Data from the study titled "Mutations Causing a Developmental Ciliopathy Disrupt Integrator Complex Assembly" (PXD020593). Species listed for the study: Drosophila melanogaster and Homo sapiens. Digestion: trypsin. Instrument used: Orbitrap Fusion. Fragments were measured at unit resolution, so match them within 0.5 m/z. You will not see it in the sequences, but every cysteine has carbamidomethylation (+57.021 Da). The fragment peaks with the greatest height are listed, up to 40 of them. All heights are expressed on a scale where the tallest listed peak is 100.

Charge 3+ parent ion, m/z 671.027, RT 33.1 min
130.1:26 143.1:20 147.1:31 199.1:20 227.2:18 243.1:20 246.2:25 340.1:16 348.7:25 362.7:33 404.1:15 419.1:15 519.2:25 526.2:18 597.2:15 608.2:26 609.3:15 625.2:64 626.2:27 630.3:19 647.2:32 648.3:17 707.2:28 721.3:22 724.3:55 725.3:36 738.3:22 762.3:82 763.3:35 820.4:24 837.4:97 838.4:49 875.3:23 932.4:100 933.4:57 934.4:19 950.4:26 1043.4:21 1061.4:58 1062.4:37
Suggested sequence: VPAGNWVLIEGIDQCIVK
Posterior probability: 0.99
Modifications: only the fixed ones | Molecular formula: C91H147N23O26S | Backbone bonds with an ion: 10 of 17 | Neutral mass: 2010.059 Da | Stretches of unproven order: V1-V7, C15-I16
Fragment ions:
932.4	y8
837.4	b8
762.3	y6
625.2	b6 or b12²⁺
1061.4	y9
933.4	y8+i
724.3	b7
838.4	b8+i
1062.4	y9+i
763.3	y6+i
362.7	b7²⁺
647.2	y5
147.1	y1
707.2	b7-NH3
608.2	b6-NH3
950.4	b9
519.2	y4
246.2	y2
820.4	b8-NH3
875.3	y7
738.3	b14-H2O²⁺ or b14-NH3²⁺
1043.4	y9-H2O
630.3	y5-NH3
648.3	y5+i
419.1	b8²⁺
597.2	a6